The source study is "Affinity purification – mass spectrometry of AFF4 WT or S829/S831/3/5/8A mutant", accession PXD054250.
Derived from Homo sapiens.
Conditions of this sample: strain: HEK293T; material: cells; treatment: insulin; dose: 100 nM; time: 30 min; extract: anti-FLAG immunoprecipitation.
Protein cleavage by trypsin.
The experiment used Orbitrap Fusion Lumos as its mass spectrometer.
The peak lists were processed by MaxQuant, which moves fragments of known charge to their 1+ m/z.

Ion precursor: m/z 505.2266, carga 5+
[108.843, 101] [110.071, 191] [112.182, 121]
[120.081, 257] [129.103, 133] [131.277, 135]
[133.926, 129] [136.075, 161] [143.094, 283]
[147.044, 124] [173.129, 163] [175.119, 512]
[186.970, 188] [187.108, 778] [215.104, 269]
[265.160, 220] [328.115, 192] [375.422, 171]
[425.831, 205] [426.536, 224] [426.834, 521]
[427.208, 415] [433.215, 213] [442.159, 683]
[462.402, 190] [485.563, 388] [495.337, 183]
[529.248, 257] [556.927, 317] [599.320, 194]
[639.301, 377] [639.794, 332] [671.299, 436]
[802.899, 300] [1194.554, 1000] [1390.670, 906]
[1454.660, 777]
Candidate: NPDDPDTVDVIM(+15.99)HMLDRDHDR
ID confidence: 85%
Other possibilities: NPDDPDTVDVIMHM(+15.99)LDRDHDR (confidence 5%)
Modifications: oxidation on M12
Mass error: +0.2 ppm
Cleavages seen: 8 of 20
Source protein: Filaggrin-2 (FLG2, Q5D862)
Protein positions: 47-67
Species: Homo sapiens
Neutral mass: 2521.097 Da
Order not shown by the fragments: N1-D4, P5-V8, D9-V10, M14-D18, H19-D20
Fragment matches (top candidate): y1 (175.12), y3 (427.21), y8^2+ (529.25), y9 (1194.55), y10^2+ (671.30), y11 (1454.66), y11^3+ (485.56), y13^3+ (556.93), b4 (442.16), y10-64^2+ (639.30), y11-64 (1390.67), int. VD-28 (187.11), int. VD (215.10), int. PDD (328.12), H immonium (110.07)